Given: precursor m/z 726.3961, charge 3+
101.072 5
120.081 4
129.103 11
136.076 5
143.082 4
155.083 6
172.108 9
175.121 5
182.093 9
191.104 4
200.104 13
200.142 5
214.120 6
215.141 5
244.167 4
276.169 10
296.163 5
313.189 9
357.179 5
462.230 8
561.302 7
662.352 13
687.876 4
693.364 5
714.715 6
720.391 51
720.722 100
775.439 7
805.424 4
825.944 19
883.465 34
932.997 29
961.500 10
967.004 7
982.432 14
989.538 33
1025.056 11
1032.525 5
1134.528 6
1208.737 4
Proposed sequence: QALVDYLREKGEITVGETR, very high, 99%
Mods: none; Molecular formula: C94H157N27O32; Monoisotopic mass: 2176.1488 Da; Precursor error: +8.1 ppm; Share of listed intensity explained: 81%; Backbone bonds with an ion: 13 of 18; From protein: Selenocysteine-specific elongation factor (SAMN02745219_02517, A0A1M6J5V9); Neutral mass: 2176.166 Da
Fragment matches:
175.121	y1
276.169	y2
462.230	y4
561.302	y5
662.352	y6
775.439	y7
961.500	y9
687.876	y12²⁺
825.944	y14²⁺
883.465	y15²⁺
932.997	y16²⁺
989.538	y17²⁺
1025.056	y18²⁺
200.104	b2
313.189	b3
182.093	b2-H2O
296.163	b3-NH3
693.364	b12-NH3²⁺
101.072	a1
172.108	a2
720.391	precursor-H2O³⁺
720.722	precursor-NH3³⁺
215.141	IT internal
136.076	imm. Y

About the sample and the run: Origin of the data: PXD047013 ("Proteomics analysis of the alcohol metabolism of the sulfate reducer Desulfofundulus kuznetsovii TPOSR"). Taxonomy: Desulfofundulus sp. TPOSR. Sample details: strain: TPOSR (DSM 110707); genome: GCF_011393055.1; material: cells; treatment: methanol (20 mM) as electron donor; time: mid-exponential phase. The protein sample was treated with trypsin for digestion. Spectra were recorded on Orbitrap Exploris 480 using HCD fragmentation.